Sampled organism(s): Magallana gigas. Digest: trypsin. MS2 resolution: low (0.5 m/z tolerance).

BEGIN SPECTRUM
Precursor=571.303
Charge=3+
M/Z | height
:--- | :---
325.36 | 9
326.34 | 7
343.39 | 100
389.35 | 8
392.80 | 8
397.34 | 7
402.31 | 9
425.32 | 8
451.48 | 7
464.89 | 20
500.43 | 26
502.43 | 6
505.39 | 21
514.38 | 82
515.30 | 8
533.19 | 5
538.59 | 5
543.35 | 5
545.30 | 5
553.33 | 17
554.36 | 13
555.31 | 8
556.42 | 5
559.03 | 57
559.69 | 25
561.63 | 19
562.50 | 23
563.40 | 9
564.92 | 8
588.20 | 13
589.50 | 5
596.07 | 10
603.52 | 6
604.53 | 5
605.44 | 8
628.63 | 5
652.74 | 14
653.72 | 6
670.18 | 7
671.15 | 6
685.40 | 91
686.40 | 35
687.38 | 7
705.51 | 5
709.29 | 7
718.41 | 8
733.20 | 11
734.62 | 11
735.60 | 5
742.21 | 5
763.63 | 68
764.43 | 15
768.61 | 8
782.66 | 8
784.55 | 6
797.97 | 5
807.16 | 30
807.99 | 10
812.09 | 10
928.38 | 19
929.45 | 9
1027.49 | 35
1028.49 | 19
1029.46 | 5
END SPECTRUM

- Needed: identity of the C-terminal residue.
  R (arginine).

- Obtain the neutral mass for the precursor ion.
  (m/z − 1.00728) × 3 = 1710.887 Da.

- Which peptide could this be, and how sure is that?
  VSGEGTHFLVPWVQR
Chance of being right: 0.99

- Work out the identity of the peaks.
  y5^2 (343.39), y6^2 (392.80), y3 (402.31), b9^2 (464.89), b10-H2O^2 (505.39), b10^2 (514.38), y4 (588.20), y5 (685.40), y5 iso1 (686.40), b13^2 (705.51), y13^2 (763.63), y6 (784.55), y14^2 (807.16), b9 (928.38), b9 iso1 (929.45), b10 (1027.49), b10 iso1 (1028.49)

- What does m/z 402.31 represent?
  That peak, m/z 402.31, is y3: the last 3 residues (VQR), charge 1+.

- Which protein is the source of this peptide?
  Prohibitin (A0A8W8L3N4), residues 48 to 62 (other genes whose proteins hold it: 1).